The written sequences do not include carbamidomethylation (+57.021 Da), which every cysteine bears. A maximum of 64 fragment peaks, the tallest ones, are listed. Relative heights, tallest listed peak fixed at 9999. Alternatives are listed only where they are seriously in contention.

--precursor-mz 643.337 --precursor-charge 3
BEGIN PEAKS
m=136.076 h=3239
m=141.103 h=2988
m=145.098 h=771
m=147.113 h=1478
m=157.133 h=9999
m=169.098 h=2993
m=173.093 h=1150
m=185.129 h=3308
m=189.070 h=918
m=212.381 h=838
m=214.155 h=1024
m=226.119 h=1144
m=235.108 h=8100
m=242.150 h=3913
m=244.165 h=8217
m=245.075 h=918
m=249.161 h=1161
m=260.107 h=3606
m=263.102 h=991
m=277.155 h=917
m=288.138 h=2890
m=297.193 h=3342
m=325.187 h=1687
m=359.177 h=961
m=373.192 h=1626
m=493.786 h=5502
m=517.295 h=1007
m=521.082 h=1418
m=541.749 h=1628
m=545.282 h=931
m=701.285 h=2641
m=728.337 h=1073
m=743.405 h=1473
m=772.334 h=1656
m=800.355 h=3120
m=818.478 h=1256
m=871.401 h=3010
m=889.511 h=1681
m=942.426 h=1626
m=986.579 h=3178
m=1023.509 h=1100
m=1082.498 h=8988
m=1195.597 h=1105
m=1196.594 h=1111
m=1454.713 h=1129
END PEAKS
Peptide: FSHDVDVAAPAGVTFAVPK (secure, 99%)
PTMs: none; Molecular formula: C89H134N22O26; Calculated monoisotopic mass: 1926.9840 Da; Intensity explained: 41%; Cleavages seen: 9 of 18; Species: Caulobacter vibrioides; Specificity: one end was not made by the enzyme; Residues the ladder does not order: F1-S2, H3-D6, G12-V17
Peak annotations:
147.113	y1
226.119	int PAG
235.108	b2
242.150	int VAA
244.165	y2
325.187	int PAGV
493.786	y10 2+
701.285	b6
800.355	b7
818.478	y8
871.401	b8
889.511	y9
942.426	b9
986.579	y10

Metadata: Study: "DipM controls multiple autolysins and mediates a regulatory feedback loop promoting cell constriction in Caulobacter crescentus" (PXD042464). Sample species: Caulobacter vibrioides. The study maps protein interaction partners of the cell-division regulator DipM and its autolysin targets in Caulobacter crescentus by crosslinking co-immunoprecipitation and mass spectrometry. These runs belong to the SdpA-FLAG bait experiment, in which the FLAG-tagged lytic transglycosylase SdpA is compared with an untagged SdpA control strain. Conditions of this sample: strain: NA1000 derivative; material: cells; extract: anti-FLAG co-immunoprecipitation after formaldehyde crosslinking. Digest: trypsin. The spectra come from Q Exactive Plus, and fragmentation was by HCD.